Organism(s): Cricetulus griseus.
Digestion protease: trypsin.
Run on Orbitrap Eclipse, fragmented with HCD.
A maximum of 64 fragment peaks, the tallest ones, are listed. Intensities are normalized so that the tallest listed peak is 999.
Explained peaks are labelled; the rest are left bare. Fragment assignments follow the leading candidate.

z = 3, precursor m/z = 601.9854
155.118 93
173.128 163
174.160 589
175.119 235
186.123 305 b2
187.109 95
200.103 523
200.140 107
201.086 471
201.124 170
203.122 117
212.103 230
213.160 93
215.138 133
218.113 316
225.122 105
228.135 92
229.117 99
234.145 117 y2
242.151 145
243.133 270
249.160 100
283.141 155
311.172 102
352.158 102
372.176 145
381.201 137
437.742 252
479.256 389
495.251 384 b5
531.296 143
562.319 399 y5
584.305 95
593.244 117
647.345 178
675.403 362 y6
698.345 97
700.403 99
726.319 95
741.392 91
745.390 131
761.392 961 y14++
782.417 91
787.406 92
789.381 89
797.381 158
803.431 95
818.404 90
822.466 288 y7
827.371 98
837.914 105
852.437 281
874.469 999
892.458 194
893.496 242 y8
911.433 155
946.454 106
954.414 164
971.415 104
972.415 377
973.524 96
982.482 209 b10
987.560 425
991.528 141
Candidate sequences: {"GKPPDVSTEAFLTNLSK": 0.99}
Chemical formula: C80H130N20O27 | Calculated monoisotopic mass: 1802.9414 Da | Error: -3.9 ppm | Bond coverage: 8 of 16 | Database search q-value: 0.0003 | Observed mass: 1802.934 Da | Order taken from the database: G1-K2, P4-D5, V6-E9, T13-L15, S16-K17